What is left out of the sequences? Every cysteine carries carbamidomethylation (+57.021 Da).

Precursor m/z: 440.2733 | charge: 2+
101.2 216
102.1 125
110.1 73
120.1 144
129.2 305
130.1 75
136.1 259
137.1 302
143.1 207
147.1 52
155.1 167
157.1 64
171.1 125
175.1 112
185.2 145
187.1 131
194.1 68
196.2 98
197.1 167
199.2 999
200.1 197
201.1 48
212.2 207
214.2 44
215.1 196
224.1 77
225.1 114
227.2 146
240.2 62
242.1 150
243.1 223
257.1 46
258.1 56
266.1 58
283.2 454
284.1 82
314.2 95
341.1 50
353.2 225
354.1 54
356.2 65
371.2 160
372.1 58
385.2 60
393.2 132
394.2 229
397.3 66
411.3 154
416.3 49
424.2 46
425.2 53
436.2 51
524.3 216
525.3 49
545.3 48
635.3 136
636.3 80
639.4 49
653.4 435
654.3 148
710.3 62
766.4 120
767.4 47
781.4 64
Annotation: {"y1-H2O": 137.1, "y1": 155.1, "y2-H2O": 194.1, "a2": 199.2, "y2": 212.2, "b2": 227.2, "y3-NH3": 266.1, "y3": 283.2, "b3": 356.2, "y4-NH3": 394.2, "y4": 411.3, "y5": 524.3, "y5 M+1": 525.3, "y6-H2O": 635.3, "y6": 653.4, "y6 M+1": 654.3, "y7": 766.4, "y7 M+1": 767.4}
Putative IDs:
  LIELQAGK[+8.0142] [secure]
Elemental formula: C33[13C]6H70N8[15N]2O12; Calculated mass: 878.5317 Da; Precursor mass error: +0.4 ppm; Intensity explained: 44%; Protein match: Glucosidase 2 subunit beta (PRKCSH, P14314); Residues: 159-166; Taxon: Homo sapiens; Precursor neutral mass: 878.532 Da; Order not shown by the fragments: none

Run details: organism=Homo sapiens. Mass spectrometer used: Orbitrap Fusion. The fragment scans are low resolution (about ±0.5 m/z).